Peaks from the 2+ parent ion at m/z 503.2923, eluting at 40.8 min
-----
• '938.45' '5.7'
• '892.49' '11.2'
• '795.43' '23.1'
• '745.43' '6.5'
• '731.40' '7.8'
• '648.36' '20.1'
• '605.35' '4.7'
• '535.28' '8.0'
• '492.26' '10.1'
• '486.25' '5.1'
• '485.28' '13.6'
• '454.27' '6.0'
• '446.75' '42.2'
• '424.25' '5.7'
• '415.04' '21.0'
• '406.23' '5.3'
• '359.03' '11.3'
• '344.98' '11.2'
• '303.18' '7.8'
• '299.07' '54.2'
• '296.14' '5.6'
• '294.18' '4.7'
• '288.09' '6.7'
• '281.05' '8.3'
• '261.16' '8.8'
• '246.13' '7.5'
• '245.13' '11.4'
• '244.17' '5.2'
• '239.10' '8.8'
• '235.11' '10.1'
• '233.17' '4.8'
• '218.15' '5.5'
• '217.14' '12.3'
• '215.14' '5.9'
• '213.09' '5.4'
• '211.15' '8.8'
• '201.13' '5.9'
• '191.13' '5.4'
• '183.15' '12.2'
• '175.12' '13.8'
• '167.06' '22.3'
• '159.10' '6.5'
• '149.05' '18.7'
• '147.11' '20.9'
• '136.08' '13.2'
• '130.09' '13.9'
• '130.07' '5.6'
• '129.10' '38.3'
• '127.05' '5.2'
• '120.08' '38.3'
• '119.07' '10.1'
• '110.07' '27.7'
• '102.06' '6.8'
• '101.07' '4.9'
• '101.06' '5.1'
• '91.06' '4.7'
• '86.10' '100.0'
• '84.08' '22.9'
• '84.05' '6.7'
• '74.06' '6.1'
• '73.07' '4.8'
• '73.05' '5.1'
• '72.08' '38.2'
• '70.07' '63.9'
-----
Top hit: IPFLETSAK
Confidence in the match: 0.85
Runners-up: IPFIETSAK (0.15)
Chemical formula: C47H76N10O14
Calculated monoisotopic mass: 1004.5542 Da
Explained intensity: 52%
Neutral mass: 1004.570 Da
Residues the ladder does not order: T6-S7
Ion assignments (first sequence):
70.07 → Imm-P
74.06 → Imm-T
84.05 → Imm-E-H2O
84.08 → Imm-K-NH3
86.10 → Imm-L/I
102.06 → Imm-E
120.08 → Imm-F
129.10 → y1-H2O
130.09 → y1-NH3
147.11 → y1
183.15 → a2
201.13 → y2-NH3
211.15 → b2
217.14 → int. PF-CO
218.15 → y2
245.13 → int. PF
406.23 → y4
446.75 → y8 2+
535.28 → y5
648.36 → y6
795.43 → y7
892.49 → y8

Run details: The specimen is from Homo sapiens. Experimental condition: strain: HK-2; material: cells. Digest: trypsin. Which instrument and fragmentation? Q Exactive and HCD.